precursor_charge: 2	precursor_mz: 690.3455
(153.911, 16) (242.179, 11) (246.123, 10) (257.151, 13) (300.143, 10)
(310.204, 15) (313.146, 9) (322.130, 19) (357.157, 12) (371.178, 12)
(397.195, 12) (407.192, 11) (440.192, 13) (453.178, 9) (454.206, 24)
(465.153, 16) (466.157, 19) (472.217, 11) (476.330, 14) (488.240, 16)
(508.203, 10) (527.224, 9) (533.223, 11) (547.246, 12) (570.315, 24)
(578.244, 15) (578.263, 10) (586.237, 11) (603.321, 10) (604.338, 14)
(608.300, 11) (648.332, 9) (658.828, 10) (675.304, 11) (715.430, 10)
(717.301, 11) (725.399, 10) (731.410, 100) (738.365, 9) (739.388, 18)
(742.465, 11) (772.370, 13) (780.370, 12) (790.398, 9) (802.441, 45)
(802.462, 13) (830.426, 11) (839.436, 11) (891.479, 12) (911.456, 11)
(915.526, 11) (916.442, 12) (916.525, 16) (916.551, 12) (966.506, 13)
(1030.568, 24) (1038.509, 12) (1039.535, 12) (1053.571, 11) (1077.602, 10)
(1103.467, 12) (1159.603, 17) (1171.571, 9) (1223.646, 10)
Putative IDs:
#1 (+57.02)-YEDLAPC(+57.02)ITLK - 0.90
Modifications: carbamidomethylation on the N-terminus and carbamidomethylation on C7
Elemental formula: C61H98N14O20S
Intensity explained: 26%
Bond coverage: 5 of 10
Organism: Mus musculus
Measured neutral mass: 1378.676 Da
Peak identities: [(731.410, "y6"), (802.441, "y7"), (1030.568, "y9"), (1159.603, "y10"), (465.153, "b3"), (578.244, "b4"), (915.526, "y8"), (472.217, "internal-PC(+57.02)IT")]

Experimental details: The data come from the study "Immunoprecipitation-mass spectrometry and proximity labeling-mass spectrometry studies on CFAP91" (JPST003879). Sample: Mus musculus. Sample details: method: nanoLC-MS/MS, timsTOF Pro. Protease for the digest: trypsin.